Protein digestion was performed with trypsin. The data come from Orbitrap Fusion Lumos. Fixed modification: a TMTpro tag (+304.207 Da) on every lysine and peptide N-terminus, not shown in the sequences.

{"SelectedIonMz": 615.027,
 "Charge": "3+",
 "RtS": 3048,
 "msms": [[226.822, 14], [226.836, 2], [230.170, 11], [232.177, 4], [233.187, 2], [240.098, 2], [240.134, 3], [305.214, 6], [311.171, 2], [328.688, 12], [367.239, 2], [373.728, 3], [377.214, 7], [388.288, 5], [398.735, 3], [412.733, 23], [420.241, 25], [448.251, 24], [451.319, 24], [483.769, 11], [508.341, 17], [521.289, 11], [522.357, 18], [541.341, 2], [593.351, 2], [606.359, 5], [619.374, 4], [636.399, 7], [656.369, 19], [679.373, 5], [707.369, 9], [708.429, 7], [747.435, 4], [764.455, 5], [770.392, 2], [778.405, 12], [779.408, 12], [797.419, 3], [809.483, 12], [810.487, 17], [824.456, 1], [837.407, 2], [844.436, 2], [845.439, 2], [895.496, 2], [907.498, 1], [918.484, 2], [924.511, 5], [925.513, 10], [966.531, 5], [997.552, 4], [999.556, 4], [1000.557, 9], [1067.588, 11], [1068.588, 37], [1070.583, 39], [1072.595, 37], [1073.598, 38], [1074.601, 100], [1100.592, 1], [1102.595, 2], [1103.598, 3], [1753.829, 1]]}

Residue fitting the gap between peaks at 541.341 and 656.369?
Delta = 115.028; match: aspartate (D) (residue mass 115.027).

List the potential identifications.
HVDPAAAIQQGK - 0.99

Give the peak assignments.
- y1, 451.319
- b6++, 448.251
- b5++, 412.733
- b3, 656.369
- y2, 508.341
- b3++, 328.688
- b7++, 483.769
- b4++, 377.214
- y3, 636.399
- whole tag, 305.214
- b7, 966.531
- y4, 764.455
- y4-NH3, 747.435
- y3-NH3, 619.374
- int. PAA, 240.134
- b6, 895.496
- b2, 541.341
- int. PAAA, 311.171
- b5, 824.456